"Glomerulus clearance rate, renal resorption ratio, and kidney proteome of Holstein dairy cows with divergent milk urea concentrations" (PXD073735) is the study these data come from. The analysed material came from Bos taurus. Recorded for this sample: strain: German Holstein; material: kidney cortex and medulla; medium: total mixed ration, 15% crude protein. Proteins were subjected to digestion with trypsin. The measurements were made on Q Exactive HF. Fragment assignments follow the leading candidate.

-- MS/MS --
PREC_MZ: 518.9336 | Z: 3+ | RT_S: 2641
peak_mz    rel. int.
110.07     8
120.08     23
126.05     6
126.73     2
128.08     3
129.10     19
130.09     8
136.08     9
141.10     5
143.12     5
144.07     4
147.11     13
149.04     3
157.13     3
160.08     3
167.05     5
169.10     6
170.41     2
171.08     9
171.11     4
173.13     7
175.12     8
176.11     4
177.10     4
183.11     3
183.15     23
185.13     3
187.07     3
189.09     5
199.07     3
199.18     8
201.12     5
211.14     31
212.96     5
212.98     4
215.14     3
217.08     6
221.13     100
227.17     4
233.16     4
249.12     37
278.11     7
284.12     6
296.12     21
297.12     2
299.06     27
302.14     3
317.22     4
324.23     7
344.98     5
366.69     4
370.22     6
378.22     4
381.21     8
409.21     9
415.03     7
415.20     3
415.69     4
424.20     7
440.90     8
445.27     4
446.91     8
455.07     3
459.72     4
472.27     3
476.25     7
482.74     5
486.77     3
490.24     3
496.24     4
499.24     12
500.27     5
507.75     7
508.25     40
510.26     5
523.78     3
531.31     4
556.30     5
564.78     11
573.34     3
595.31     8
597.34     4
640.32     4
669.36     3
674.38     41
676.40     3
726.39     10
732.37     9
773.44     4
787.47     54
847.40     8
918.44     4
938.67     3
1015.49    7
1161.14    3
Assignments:
147.11  y1 +K
496.24  y4 +TM(+15.99)T
595.31  y5 +V
732.37  y6 +H
366.69  y6 2+
847.40  y7 +N(+0.98)
424.20  y7 2+
918.44  y8 +A
459.72  y8 2+
1015.49  y9 +P
508.25  y9 2+
564.78  y10 2+ +L
446.91  y12 3+ +PL
217.08  b2 +ES
129.10  y1-H2O
130.09  y1-NH3
531.31  y5-CH4SO
415.20  y7-H2O 2+
415.69  y7-NH3 2+
476.25  y9-CH4SO 2+
499.24  y9-H2O 2+
199.07  b2-H2O
296.12  b3-H2O
409.21  b4-H2O
189.09  a2
284.12  int PAN(+0.98)
324.23  int PLL
110.07  imm. H
Match: ESPLLPAN(+0.98)HVTM(+15.99)TK
Confidence: 0.99
Modified residues: deamidation on N8 and oxidation on M12; Formula: C67H111N17O23S; Error: +1.9 ppm; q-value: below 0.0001; Source protein: Isoleucine--tRNA ligase, mitochondrial (IARS2, G3MWG4); Species: Bos taurus; Measured neutral mass: 1553.779 Da